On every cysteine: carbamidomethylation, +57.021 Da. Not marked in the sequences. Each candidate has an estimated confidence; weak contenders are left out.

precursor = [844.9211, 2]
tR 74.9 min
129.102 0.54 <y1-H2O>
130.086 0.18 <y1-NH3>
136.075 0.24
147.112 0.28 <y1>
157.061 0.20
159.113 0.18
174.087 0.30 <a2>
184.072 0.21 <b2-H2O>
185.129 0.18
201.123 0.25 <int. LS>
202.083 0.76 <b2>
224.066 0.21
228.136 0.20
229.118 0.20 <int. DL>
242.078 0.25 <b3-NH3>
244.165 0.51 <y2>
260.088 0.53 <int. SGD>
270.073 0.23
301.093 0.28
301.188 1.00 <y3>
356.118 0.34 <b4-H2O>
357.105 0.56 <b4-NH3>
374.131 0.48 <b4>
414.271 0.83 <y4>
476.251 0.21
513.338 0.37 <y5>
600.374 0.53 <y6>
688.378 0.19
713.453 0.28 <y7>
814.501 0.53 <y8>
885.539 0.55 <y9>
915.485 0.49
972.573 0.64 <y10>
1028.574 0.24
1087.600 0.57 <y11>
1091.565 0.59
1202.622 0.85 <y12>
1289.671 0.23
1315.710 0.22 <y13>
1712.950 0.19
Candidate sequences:
1. NSGDLDN(deam)SATLSVIGPK	99%
Modified residues: deamidation on N7
Formula: C70H117N19O29
Calculated mass: 1687.8265 Da
Precursor mass error: +0.7 ppm
Precursor neutral mass: 1687.828 Da
Order taken from the database: N1-S2, G3-D4

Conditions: Recorded for this sample: organism: Clostridium kluyveri-dominated enrichment culture; material: cell pellet; medium: mineral medium. Protein digestion was performed with trypsin. The measurements used Q Exactive as the mass spectrometer and HCD for fragmentation.